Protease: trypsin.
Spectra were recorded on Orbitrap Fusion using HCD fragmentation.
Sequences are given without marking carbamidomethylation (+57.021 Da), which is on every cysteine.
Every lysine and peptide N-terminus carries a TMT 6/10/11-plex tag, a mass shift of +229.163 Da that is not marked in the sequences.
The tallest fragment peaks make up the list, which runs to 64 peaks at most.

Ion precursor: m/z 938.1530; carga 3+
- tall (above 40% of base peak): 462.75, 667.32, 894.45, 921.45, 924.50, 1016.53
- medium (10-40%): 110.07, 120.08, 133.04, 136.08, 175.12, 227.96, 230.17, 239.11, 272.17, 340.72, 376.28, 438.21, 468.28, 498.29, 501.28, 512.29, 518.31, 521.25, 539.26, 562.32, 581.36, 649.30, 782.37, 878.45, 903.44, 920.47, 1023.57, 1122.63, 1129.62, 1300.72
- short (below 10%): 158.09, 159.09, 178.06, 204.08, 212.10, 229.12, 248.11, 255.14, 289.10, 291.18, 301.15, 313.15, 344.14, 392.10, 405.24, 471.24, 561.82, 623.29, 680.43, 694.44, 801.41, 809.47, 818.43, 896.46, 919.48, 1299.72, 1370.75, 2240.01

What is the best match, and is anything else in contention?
{"THIVEDVVCCAGIIPTNWPFVR": "99%"}

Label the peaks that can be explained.
110.07 Imm-H | 120.08 Imm-F | 133.04 Imm-C(cam) | 158.09 y1-NH3 | 159.09 Imm-W | 175.12 y1 | 229.12 internal-VE | 230.17 tag ion | 289.10 internal-CAG | 291.18 b3^2 | 313.15 internal-PTN | 340.72 b4^2 | 344.14 internal-VED | 392.10 internal-CCA | 405.24 b5^2 | 462.75 b6^2 | 468.28 b2 | 501.28 y4-NH3 | 512.29 b7^2 | 518.31 y4 | 561.82 b8^2 | 581.36 b3 | 680.43 b4 | 801.41 y6-NH3 | 809.47 b5 | 818.43 y6 | 919.48 y7 | 924.50 b6 | 1016.53 y8 | 1023.57 b7 | 1122.63 b8 | 1129.62 y9 | 1299.72 y11 | 1300.72 y11+i | 1370.75 y12

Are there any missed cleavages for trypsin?
Count: 0.

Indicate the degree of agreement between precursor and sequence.
That is an error of -1.1 ppm, since the calculated m/z is 938.1540.

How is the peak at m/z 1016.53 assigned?
It is y8 at m/z 1016.53: the last 8 residues (PTNWPFVR), charge 1+.

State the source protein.
AT15809p (mfas-RK, E8NH73), residues 820 to 841 (other genes whose proteins hold it: 4).